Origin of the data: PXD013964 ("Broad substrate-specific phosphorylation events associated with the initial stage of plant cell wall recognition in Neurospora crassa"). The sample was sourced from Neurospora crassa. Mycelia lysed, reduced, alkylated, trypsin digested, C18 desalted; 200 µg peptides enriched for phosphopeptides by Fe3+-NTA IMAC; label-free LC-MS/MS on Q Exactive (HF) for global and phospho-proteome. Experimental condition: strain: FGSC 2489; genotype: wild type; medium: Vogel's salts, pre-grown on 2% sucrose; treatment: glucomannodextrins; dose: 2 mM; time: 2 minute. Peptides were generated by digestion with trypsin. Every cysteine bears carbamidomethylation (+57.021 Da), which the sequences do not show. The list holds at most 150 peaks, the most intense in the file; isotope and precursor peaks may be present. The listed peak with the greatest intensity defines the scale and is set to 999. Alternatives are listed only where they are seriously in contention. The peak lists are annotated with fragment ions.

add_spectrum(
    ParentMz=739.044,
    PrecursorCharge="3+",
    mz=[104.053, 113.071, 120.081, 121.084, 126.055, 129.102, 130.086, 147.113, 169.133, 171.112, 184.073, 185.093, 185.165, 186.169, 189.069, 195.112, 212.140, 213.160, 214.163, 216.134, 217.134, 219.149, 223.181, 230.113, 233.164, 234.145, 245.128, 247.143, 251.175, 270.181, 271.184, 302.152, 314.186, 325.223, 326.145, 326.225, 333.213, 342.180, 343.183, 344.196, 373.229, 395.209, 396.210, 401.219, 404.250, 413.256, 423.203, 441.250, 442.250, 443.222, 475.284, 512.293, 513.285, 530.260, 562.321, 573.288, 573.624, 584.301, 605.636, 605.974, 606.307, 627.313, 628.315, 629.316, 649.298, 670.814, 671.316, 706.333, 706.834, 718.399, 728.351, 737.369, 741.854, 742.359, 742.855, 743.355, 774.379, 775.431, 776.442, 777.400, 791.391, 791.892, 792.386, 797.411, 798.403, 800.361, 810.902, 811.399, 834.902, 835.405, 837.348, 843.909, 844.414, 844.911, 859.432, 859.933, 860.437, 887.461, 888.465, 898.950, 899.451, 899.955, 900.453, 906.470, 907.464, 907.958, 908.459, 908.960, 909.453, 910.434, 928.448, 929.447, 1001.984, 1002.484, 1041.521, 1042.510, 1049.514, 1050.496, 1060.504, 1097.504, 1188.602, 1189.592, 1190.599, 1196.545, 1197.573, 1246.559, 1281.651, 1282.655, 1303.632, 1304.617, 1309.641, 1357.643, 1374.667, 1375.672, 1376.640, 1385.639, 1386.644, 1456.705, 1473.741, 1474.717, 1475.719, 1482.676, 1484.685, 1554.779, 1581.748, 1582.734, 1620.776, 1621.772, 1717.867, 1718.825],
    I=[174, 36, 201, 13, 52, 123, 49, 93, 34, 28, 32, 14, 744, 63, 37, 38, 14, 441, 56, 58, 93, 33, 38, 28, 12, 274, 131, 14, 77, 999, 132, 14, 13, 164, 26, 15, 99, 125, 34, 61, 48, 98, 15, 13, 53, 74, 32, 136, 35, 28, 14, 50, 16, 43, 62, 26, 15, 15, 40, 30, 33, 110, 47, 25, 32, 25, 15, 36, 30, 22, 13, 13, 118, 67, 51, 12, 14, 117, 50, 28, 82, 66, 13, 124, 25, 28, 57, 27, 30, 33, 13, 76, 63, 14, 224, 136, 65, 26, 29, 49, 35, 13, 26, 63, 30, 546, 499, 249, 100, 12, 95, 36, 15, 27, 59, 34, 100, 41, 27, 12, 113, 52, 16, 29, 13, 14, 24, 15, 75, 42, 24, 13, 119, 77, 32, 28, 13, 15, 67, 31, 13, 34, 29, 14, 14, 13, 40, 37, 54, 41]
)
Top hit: no reliable match